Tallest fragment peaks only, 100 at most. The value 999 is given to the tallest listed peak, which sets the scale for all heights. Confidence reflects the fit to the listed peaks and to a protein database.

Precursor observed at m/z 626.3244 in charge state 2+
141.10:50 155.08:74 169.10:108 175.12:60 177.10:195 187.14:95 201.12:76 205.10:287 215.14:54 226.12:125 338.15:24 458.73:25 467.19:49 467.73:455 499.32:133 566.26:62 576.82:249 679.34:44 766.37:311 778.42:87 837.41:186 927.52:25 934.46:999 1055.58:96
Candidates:
  GFLPASLVEM[Dioxidation]R	probable, 90%
Modifications: dioxidation on M10 | Precursor mass error: +1.1 ppm | Cleavages seen: 9 of 10 | Neutral mass: 1250.634 Da | Stretches of unproven order: G1-F2
Peak labels: 175.12 = y1, 338.15 = y2, 467.19 = y3, 566.26 = y4, 679.34 = y5, 766.37 = y6, 837.41 = y7, 934.46 = y8, 467.73 = y8²⁺, 205.10 = b2, 458.73 = y8-H2O²⁺, 177.10 = a2, 141.10 = internal-PA-CO, 169.10 = internal-PA, 201.12 = internal-SL

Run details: Peptides were generated by digestion with trypsin. Data acquired on Q Exactive.